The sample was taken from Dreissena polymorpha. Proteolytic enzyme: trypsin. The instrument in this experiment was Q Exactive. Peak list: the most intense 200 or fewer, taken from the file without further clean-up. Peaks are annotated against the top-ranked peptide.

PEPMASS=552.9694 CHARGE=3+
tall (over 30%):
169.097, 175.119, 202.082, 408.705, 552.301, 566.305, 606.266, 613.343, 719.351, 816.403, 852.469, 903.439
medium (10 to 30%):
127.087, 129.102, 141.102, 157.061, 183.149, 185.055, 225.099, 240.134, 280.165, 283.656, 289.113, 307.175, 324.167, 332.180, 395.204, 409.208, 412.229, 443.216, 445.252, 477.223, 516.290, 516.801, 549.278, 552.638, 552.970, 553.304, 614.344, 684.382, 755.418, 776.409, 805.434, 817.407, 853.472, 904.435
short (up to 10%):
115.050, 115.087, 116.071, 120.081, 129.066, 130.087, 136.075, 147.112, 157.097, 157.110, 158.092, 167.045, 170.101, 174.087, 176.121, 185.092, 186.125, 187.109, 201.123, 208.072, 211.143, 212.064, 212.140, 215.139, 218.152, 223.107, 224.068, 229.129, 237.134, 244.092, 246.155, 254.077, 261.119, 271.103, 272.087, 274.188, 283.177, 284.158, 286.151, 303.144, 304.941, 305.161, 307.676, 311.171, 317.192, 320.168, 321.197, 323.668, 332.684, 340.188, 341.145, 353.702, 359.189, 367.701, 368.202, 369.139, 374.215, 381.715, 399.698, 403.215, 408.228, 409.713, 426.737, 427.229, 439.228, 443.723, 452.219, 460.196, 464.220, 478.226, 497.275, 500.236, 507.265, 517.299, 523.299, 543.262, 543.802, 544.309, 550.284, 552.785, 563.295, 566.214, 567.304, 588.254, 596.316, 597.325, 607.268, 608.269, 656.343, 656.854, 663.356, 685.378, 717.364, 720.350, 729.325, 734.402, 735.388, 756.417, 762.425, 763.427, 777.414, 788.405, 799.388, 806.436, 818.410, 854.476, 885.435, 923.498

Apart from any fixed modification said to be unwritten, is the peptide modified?
Modified: yes (carbamylation on K5).

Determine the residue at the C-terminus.
Arginine (R)

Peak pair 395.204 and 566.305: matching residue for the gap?
For a gap of 171.101, the match is lysine (K) with carbamylation, with residue mass 171.101.

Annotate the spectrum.
175.12  y1
374.22  y3
445.25  y4
516.29  y5
613.34  y6
307.18  y6++
684.38  y7
755.42  y8
852.47  y9
426.74  y9++
923.50  y10
225.10  b2
324.17  b3
395.20  b4
566.31  b5
283.66  b5++
663.36  b6
332.18  b6++
734.40  b7
367.70  b7++
805.43  b8
403.22  b8++
157.11  y1-H2O
158.09  y1-NH3
286.15  y2-NH3
596.32  y6-NH3
549.28  b5-NH3
323.67  b6-NH3++
717.36  b7-NH3
359.19  b7-NH3++
788.41  b8-NH3
552.97  prec+++
240.13  internal PAA
311.17  internal AAPA
408.23  internal PAAPA
439.23  internal PAAAQ
176.12  y1 isotope
284.16  b5++ isotope
307.68  y6++ isotope
332.68  b6++ isotope
368.20  b7++ isotope
550.28  b5-NH3 isotope
553.30  prec+++ isotope
567.30  b5 isotope
597.33  y6-NH3 isotope
614.34  y6 isotope
756.42  y8 isotope
806.44  b8 isotope
853.47  y9 isotope
854.48  y9 2nd isotope

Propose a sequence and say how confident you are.
SHVAK(+43.01)PAAPAAPAAAQR [probable, 90%]

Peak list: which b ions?
b2, b3, b4, b5, b6, b7 and b8.

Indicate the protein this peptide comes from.
Microtubule-associated protein RP/EB family member 1 (DPMN_155014, A0A9D4J7I1), residues 151 to 167.